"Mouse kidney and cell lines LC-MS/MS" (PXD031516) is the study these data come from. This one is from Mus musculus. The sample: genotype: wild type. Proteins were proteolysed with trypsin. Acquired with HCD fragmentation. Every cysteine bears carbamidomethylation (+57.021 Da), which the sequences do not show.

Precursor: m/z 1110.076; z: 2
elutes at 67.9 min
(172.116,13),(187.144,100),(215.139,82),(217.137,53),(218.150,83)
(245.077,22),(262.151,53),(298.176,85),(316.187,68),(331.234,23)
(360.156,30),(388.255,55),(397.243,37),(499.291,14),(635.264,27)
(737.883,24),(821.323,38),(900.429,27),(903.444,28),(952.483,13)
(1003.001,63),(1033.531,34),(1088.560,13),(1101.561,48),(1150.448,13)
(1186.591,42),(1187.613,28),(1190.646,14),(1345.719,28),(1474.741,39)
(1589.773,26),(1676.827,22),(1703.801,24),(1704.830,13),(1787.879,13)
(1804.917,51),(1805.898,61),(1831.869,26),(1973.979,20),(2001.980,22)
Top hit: TITVSQDEGVRPSTTMQGLAK, 98%
Modified residues: none | Chemical formula: C92H159N27O34S | Monoisotopic mass: 2218.1263 Da | Share of listed intensity explained: 71% | Bonds covered: 11 of 20 | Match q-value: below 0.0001 | Observed mass: 2218.137 Da | Stretches of unproven order: T1-I2, S5-Q6, G9-R11, P12-M16, A20-K21
Fragment ions:
  187.14 a2
  215.14 b2
  218.15 y2
  245.08 int DE
  298.18 b3-H2O
  316.19 b3
  331.23 y3
  388.26 y4
  397.24 b4-H2O
  499.29 y5-NH3
  737.88 y14²⁺
  952.48 y18²⁺
  1003.00 y19²⁺
  1033.53 y10
  1101.56 precursor-NH3²⁺
  1186.59 b11
  1345.72 y13
  1474.74 y14
  1589.77 y15
  1703.80 b16
  1787.88 y17-NH3
  1804.92 y17
  1831.87 b17
  1973.98 a19
  2001.98 b19